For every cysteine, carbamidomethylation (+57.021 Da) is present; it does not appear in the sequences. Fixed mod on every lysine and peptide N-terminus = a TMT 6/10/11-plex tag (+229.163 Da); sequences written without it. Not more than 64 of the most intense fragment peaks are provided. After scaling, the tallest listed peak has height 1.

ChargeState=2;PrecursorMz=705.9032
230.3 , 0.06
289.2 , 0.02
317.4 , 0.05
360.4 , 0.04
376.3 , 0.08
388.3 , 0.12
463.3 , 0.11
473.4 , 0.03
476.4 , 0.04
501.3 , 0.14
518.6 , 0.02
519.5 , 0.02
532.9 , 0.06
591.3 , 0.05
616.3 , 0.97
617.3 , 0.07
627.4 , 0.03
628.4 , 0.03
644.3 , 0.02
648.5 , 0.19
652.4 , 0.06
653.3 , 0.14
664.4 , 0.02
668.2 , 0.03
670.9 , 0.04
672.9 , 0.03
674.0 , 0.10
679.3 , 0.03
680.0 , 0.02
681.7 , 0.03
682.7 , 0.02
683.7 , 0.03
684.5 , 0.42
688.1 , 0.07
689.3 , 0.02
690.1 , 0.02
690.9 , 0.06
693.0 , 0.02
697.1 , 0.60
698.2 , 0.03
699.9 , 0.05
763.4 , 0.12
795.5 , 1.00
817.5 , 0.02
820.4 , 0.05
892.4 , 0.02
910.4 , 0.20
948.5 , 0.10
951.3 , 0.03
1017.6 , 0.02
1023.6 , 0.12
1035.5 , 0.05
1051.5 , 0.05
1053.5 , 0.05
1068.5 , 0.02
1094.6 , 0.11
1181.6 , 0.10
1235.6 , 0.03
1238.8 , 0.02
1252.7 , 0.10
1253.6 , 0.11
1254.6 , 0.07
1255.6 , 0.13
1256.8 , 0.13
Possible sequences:
  SALDFGQSK (prob. 99%)
Modifications: only the fixed ones
Bond coverage: 8 of 8
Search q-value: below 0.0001
Protein's organism: Mus musculus
Precursor neutral mass: 1409.792 Da
Residues the ladder does not order: none
Ions assigned:
| m/z | ion |
|---|---|
| 795.5 | y5+ |
| 616.3 | b4+ |
| 697.1 | p-H2O++ |
| 910.4 | y6+ |
| 648.5 | y4+ |
| 501.3 | b3+ |
| 763.4 | b5+ |
| 1023.6 | y7+ |
| 388.3 | b2+ |
| 463.3 | y2+ |
| 1094.6 | y8+ |
| 948.5 | b7+ |
| 376.3 | y1+ |
| 617.3 | b4+ iso1 |
| 1035.5 | b8+ |
| 591.3 | y3+ |
| 820.4 | b6+ |
| 360.4 | a2+ |
| 473.4 | a3+ |
| 289.2 | a1+ |
| 1017.6 | b8-H2O+ |
| 892.4 | y6-H2O+ |

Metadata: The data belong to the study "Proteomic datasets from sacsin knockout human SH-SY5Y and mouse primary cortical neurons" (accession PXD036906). Taxon: Mus musculus. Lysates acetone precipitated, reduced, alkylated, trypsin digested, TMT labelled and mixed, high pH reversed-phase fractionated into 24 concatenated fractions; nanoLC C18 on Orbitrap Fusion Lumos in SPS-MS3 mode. Digested with trypsin. MS2 fragmentation method: CID. Expect fragment mass errors of up to 0.5 m/z.